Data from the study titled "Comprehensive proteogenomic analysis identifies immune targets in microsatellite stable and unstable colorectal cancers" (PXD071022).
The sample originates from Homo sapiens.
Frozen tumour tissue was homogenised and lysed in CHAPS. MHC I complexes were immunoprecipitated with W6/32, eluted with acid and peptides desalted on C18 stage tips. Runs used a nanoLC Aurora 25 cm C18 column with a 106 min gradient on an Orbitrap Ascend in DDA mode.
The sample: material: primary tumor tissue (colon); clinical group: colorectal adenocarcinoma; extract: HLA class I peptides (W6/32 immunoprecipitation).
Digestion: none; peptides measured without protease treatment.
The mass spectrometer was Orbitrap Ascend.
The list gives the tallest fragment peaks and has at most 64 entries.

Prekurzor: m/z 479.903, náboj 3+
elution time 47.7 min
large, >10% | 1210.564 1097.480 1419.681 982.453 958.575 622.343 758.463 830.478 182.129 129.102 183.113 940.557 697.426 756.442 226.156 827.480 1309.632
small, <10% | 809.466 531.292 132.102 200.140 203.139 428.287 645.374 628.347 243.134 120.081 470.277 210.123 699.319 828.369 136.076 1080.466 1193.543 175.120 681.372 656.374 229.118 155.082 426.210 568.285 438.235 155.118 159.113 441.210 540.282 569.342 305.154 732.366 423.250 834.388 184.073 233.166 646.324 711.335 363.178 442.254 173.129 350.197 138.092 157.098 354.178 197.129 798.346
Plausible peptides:
1) QVIDMNDYQRR - 0.99
Calculated monoisotopic mass: 1436.6830 Da; Intensity explained: 44%; Cleavages seen: 7 of 10; Species: Homo sapiens; Precursor neutral mass: 1436.687 Da
Fragment matches: 175.120 is y1+, 622.343 is y4+, 426.210 is y6++, 982.453 is y7+, 1097.480 is y8+, 1210.564 is y9+, 1309.632 is y10+, 442.254 is y3-NH3+, 834.388 is y6-NH3+, 1193.543 is y9-NH3+, 210.123 is b2-H2O+, 438.235 is b4-H2O+, 798.346 is b7-H2O+, 200.140 is a2+, 229.118 is int ID, 136.076 is Y immonium